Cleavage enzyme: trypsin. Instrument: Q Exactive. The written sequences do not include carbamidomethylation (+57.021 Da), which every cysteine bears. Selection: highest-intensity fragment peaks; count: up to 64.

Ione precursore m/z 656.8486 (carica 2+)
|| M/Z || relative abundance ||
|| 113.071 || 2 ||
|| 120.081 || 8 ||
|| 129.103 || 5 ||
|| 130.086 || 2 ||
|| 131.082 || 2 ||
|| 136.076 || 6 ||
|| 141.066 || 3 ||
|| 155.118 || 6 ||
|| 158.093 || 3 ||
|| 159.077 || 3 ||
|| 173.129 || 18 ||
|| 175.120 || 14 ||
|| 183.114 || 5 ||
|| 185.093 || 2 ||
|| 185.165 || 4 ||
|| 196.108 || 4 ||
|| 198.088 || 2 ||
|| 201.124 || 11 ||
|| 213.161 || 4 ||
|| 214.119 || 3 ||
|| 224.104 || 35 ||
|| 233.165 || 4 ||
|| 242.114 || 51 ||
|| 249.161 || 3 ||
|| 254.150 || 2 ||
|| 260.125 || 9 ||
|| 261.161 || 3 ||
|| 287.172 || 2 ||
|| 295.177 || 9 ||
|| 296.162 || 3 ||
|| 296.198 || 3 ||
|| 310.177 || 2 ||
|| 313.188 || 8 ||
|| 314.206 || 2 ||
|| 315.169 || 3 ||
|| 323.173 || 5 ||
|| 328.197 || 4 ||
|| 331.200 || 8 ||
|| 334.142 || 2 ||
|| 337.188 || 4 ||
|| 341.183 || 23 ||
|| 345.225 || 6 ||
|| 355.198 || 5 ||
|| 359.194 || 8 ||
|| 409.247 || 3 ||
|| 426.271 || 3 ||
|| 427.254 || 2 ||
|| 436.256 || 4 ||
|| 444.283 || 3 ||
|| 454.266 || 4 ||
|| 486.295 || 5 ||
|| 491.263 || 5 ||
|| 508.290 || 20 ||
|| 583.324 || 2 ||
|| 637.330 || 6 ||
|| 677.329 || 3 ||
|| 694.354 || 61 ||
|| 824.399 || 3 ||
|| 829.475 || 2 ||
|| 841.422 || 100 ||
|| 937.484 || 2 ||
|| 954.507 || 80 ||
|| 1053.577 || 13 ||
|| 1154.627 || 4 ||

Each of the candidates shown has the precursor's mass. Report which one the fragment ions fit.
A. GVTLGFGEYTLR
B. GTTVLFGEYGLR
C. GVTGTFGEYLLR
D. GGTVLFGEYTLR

Answer: B (GTTVLFGEYGLR). b and y ions matched in the spectrum: 1 for A, 12 for B, 2 for C and 2 for D.

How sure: confident
Peak identities: {"841.422": "y7", "954.507": "y8", "694.354": "y6", "242.114": "b3-18", "341.183": "b4-18", "508.290": "y4", "173.129": "int(TV-28)", "175.120": "y1", "1053.577": "y9", "201.124": "int(TV)", "260.125": "b3", "359.194": "b4", "120.081": "immonium F", "331.200": "a4", "637.330": "y5", "345.225": "y3", "136.076": "immonium Y", "491.263": "y4-17", "183.114": "int(TV-18)", "233.165": "int(LF-28)", "1154.627": "y10", "454.266": "b5-18", "213.161": "int(VL)", "185.165": "int(VL-28)", "328.197": "y3-17", "159.077": "b2", "824.399": "y7-17", "141.066": "b2-18", "261.161": "int(LF)", "677.329": "y6-17", "158.093": "y1-17", "296.198": "int(TVL-18)", "314.206": "int(TVL)", "937.484": "y8-17", "334.142": "int(FGE)", "131.082": "a2"}